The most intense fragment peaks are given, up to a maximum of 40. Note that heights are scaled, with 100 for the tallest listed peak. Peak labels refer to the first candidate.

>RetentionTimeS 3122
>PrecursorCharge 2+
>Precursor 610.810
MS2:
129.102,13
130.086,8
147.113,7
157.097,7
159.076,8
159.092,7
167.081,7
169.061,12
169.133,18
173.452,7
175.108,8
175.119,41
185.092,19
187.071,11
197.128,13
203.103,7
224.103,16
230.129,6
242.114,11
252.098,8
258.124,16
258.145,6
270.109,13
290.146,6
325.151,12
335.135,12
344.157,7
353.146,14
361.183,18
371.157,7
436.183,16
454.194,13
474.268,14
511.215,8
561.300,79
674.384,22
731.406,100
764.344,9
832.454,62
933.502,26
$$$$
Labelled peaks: 175.119 = y1 +R; 290.146 = y2 +D; 361.183 = y3 +A; 474.268 = y4 +I; 561.300 = y5 +S; 674.384 = y6 +I; 731.406 = y7 +G; 832.454 = y8 +T; 933.502 = y9 +T; 187.071 = b2 +EG; 344.157 = y3-NH3; 169.061 = b2-H2O; 270.109 = b3-H2O; 371.157 = b4-H2O; 159.076 = a2; 175.108 = int. TT-CO; 185.092 = int. TT-H2O; 203.103 = int. TT; 258.145 = int. GIS
Possible peptides:
1. EGTTTGISIADR (99%)
Elemental formula: C49H85N15O21; Calculated mass: 1219.6044 Da; Bond coverage: 10 of 11; Protein: Riboflavin biosynthesis protein RibBA (ribA, D5RAX5); Residues: 92-103; Protein's organism: Fusobacterium nucleatum

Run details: The sample originates from Fusobacterium nucleatum subsp. nucleatum ATCC 23726. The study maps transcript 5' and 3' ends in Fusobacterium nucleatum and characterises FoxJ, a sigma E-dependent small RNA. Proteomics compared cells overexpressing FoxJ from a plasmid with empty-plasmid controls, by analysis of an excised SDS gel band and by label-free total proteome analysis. Sample details: strain: ATCC 23726; material: cells; genome: NZ_CP028109.1. The digest was prepared with trypsin. Note that the data were acquired on Orbitrap Fusion with HCD fragmentation.